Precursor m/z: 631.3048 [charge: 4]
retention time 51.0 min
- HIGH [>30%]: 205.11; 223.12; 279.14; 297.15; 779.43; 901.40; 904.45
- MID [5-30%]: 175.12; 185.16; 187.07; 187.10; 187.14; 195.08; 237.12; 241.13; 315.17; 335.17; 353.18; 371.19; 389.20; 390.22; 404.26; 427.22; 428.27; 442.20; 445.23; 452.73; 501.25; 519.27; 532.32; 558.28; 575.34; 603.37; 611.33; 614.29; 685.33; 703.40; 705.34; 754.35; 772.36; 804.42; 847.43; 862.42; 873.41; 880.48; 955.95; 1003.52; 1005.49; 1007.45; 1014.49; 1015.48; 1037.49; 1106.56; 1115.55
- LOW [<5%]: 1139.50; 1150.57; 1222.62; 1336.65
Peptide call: NPGIMVGMEEKDAFVGDEAQTKR - 0.99
Error: -1.6 ppm | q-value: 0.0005 | Protein match: Actin-1 (ACT1, Q8I4X0) | Taxon: Plasmodium falciparum | Observed mass: 2521.190 Da | Residues the ladder does not order: N1-M5, G7-K11, D17-E18, T21-K22
Peaks accounted for:
- 175.12: y1
- 195.08: b2-NH3
- 241.13: a3
- 335.17: y9+++
- 404.26: y3
- 452.73: y8++
- 532.32: y4
- 603.37: y5
- 611.33: y11++
- 847.43: y7
- 904.45: y8
- 955.95: y17++
- 1003.52: y9
- 1005.49: y18++
- 1150.57: y10
- 1336.65: y12

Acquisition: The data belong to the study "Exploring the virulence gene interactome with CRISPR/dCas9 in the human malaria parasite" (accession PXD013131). Species: Plasmodium falciparum 3D7. Sample details: strain: 3D7. Protease: trypsin. Measured on Q Exactive HF-X (HCD).